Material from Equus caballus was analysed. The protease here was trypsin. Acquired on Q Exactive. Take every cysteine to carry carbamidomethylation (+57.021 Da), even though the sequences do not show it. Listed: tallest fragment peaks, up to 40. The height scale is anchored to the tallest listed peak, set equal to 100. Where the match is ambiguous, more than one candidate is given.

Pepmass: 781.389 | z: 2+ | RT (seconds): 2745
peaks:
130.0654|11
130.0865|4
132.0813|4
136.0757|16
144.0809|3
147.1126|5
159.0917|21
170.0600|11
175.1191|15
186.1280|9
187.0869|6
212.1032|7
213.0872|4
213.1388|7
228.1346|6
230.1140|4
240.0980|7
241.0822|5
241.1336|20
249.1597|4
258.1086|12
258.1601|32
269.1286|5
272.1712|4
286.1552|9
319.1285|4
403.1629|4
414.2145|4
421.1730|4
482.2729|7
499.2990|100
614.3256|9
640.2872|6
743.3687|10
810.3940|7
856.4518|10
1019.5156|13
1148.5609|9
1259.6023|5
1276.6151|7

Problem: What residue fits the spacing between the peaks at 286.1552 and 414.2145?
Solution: Gap 128.0593: glutamine (Q), residue mass 128.0586.

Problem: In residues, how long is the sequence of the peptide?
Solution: 12 residues in total.

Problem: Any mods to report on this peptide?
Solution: No modifications to list.

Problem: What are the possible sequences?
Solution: WVQEYIEDPNLR, 99%

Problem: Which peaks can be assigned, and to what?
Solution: 136.0757 Y immonium, 159.0917 W immonium, 175.1191 y1, 212.1032 int PN, 213.0872 int DP, 228.1346 int VQ, 230.1140 int QE-28, 240.0980 int QE-18, 258.1086 int QE, 258.1601 a2, 286.1552 b2, 403.1629 int QEY-18, 414.2145 b3, 421.1730 int QEY, 482.2729 y4-17, 499.2990 y4, 614.3256 y5, 743.3687 y6, 856.4518 y7, 1019.5156 y8, 1148.5609 y9, 1259.6023 y10-17, 1276.6151 y10

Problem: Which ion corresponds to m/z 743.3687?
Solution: That peak, m/z 743.3687, is y6: the last 6 residues (EDPNLR), charge 1+.

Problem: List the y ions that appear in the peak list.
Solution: y1, y4, y5, y6, y7, y8, y9 and y10.

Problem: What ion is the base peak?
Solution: Peak m/z 499.2990 -> y4: the last 4 residues (PNLR), charge 1+.

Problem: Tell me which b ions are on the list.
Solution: b2 and b3.